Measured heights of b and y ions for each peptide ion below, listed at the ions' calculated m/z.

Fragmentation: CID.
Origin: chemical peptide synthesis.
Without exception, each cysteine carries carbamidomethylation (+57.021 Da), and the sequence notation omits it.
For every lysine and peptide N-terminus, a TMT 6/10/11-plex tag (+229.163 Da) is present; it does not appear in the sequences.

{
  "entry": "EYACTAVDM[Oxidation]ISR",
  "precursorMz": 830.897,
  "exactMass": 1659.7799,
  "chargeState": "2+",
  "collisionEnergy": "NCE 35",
  "peak_mz": [1139.5240, 522.2761, 359.2128, 1024.4971, 593.3132, 753.3439, 925.4287, 1302.5817],
  "intensity": [100, 40, 20, 20, 10, 10, 10, 10],
  "ann": ["b8", "b2", "b1", "b7", "b3", "b4", "b6", "y11"]
}

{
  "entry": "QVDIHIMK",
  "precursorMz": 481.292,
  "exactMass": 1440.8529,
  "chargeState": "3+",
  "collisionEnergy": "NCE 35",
  "peak_mz": [572.3242, 435.7753, 507.3162, 620.4003, 411.7372, 685.4082, 379.2332, 376.2757, 468.2792, 533.7995, 822.4671, 358.2288, 457.2972, 542.8229],
  "intensity": [100, 89, 54, 50, 45, 24, 16, 14, 12, 3, 3, 1, 1, 1],
  "ann": ["b3", "y5^2", "y2", "y3", "b5^2", "b4", "y4^2", "y1", "b6^2", "b7^2", "b5", "b1", "b2", "y7^2"]
}

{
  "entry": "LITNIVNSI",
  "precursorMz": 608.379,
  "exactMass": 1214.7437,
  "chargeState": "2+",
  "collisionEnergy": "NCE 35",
  "peak_mz": [883.5814, 784.5130, 997.6243, 333.1768, 432.2453, 219.1339, 456.3383, 671.4290, 545.3293, 760.4199, 557.3860],
  "intensity": [100, 76, 42, 30, 21, 15, 9, 9, 6, 6, 3],
  "ann": ["b6", "b5", "b7", "y3", "y4", "y2", "b2", "b4", "y5", "y7", "b3"]
}